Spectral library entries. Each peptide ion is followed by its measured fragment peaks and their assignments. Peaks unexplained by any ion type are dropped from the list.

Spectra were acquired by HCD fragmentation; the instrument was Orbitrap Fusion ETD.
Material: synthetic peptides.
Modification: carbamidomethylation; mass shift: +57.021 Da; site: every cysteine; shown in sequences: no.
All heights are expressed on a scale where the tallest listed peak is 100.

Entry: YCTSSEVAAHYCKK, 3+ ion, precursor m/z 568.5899
102.055   6% (imm(E))
110.071   3% (imm(H))
129.102   23% (y1-H2O)
130.086   6% (y1-NH3)
133.043   8% (imm(C(cam)))
136.076   90% (imm(Y))
147.113   16% (y1)
217.082   5% (internal-SE)
262.084   3% (internal-CT)
296.106   11% (a2)
324.101   27% (b2)
368.191   7% (y5²⁺)
379.210   3% (internal-VAAH)
405.163   6% (internal-TSSE)
435.241   6% (y3)
439.220   3% (y7²⁺)
488.754   6% (y8²⁺)
553.279   7% (y9²⁺)
562.588   4% (prec-H2O³⁺)
596.790   16% (y10²⁺)
598.308   11% (y4)
631.306   6% (y11-H2O²⁺)
640.307   33% (y11²⁺)
681.823   12% (y12-H2O²⁺)
690.833   100% (y12²⁺)
735.354   13% (y5)
762.337   9% (y13-NH3²⁺)
762.849   5% (y13-NH3²⁺ isotope)
770.849   35% (y13²⁺)
806.396   13% (y6)
877.437   20% (y7)
976.501   9% (y8)
1105.524   3% (y9)
1192.574   3% (y10)
Estimated probability: 99%

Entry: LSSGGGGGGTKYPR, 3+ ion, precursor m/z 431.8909
136.076   10% (imm(Y))
145.061   5% (internal-SG)
147.076   4% (internal-SS-CO)
157.061   4% (internal-SS-H2O)
159.077   4% (internal-GT)
173.129   38% (a2)
175.071   3% (internal-SS)
175.120   22% (y1)
183.114   7% (b2-H2O)
201.123   26% (b2)
255.144   7% (y2-NH3)
272.171   37% (y2)
389.715   10% (y7²⁺)
418.225   24% (y8²⁺)
425.887   8% (prec-H2O³⁺)
435.235   24% (y3)
446.733   31% (y9²⁺)
466.239   8% (y10-H2O²⁺)
475.246   65% (y10²⁺)
494.756   5% (y11-H2O²⁺)
503.757   93% (y11²⁺)
538.267   12% (y12-H2O²⁺)
547.273   100% (y12²⁺)
563.328   17% (y4)
581.785   11% (y13-H2O²⁺)
590.789   75% (y13²⁺)
630.284   4% (b9)
664.378   11% (y5)
721.395   9% (y6)
778.423   18% (y7)
835.439   13% (y8)
892.459   12% (y9)
949.485   11% (y10)
1006.509   12% (y11)
Estimated probability: 99%

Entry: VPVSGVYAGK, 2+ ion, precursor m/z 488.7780
129.102   10% (y1-H2O)
130.086   4% (y1-NH3)
136.076   8% (imm(Y))
147.113   7% (y1)
169.134   50% (a2)
186.123   2% (y2-H2O)
187.108   2% (y2-NH3)
197.128   42% (b2)
204.134   6% (y2)
226.119   1% (internal-VSG-H2O)
244.130   2% (internal-VSG)
275.171   8% (y3)
284.161   4% (internal-PVS)
296.197   3% (b3)
320.162   1% (internal-GVY)
383.229   1% (b4)
407.191   2% (internal-SGVY)
412.256   1% (a5)
430.238   7% (y9-H2O²⁺)
438.238   9% (y4)
439.242   100% (y9²⁺)
440.252   4% (b5)
537.300   2% (y5)
577.293   3% (y6-NH3)
594.325   10% (y6)
603.316   2% (internal-PVSGVY)
663.346   1% (y7-H2O)
681.356   74% (y7)
762.416   2% (y8-H2O)
780.425   36% (y8)
877.479   16% (y9)
Estimated probability: 99%

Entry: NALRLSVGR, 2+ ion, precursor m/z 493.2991
112.087   6% (imm(R-NH3))
157.134   14% (internal-AL-CO)
158.092   27% (a2)
173.129   21% (internal-LS-CO)
175.119   24% (y1)
185.128   5% (internal-AL)
186.087   21% (b2)
201.123   12% (internal-LS)
215.115   12% (y2-NH3)
232.141   3% (y2)
299.170   9% (b3)
314.185   2% (y3-NH3)
331.206   3% (y3)
344.215   2% (y6²⁺)
392.247   3% (y7-NH3²⁺)
400.232   2% (y4-H2O)
400.761   2% (y7²⁺)
418.241   16% (y4)
427.764   2% (y8-NH3²⁺)
436.276   5% (y8²⁺)
438.245   3% (b4-NH3)
455.270   9% (b4)
484.300   22% (prec-H2O²⁺)
484.788   100% (prec-NH3²⁺)
531.325   34% (y5)
655.391   6% (b6)
670.400   24% (y6-NH3)
671.394   6% (y6-NH3 isotope)
726.463   7% (a7)
737.433   3% (b7-NH3)
754.459   13% (b7)
783.486   31% (y7-NH3)
794.454   2% (b8-NH3)
811.478   22% (b8)
854.520   5% (y8-NH3)
Estimated probability: 99%